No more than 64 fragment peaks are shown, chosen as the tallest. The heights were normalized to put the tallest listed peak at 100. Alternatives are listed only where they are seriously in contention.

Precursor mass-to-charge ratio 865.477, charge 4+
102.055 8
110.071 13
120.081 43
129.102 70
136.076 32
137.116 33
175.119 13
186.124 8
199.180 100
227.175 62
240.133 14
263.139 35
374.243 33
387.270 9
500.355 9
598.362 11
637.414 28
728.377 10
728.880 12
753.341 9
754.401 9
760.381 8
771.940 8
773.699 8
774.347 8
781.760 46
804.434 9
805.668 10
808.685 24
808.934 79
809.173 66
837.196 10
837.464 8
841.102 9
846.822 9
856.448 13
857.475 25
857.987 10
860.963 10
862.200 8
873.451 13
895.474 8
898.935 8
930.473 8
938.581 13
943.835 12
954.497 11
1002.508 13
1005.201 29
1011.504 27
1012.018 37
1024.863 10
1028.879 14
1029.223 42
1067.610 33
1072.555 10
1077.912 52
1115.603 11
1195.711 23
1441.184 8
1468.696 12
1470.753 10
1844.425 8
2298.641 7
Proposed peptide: LIFAGKQLEDGRTLSDYNIQKESTLHLVLR at M+1 0.90
Mods: none | Bonds covered: 15 of 29 | Residues whose order the peaks leave open: G5-D10, G11-L14, S15-D16, I19-Q20, S23-L25, V28-L29
Peak assignments:
ion	m/z
imm(E)	102.055
imm(H)	110.071
imm(F)	120.081
imm(Y)	136.076
y1	175.119
internal GK	186.124
a2	199.180
b2	227.175
b3	374.243
y3	387.270
y4	500.355
y10 2+	598.362
y5	637.414
b14 2+	771.940
y20 3+	781.760
y28 4+	808.685
y28 4+ isotope	808.934
y14 2+	857.475
p-NH3 4+	860.963
y8	938.581
b17 2+	954.497
b18-H2O 2+	1002.508
y26 3+	1005.201
b18 2+	1011.504
y27 3+	1028.879
y27 3+ isotope	1029.223
y9	1067.610
y28 3+	1077.912
b10	1115.603
y10	1195.711
b26-H2O 2+	1470.753

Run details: The specimen is from Homo sapiens. Recorded for this sample: material: cell lysate; method: SILAC, Q Exactive; silac pair: MCF-10A vs MCF-7. For digestion, trypsin was used. The technique used to fragment the peptides was HCD.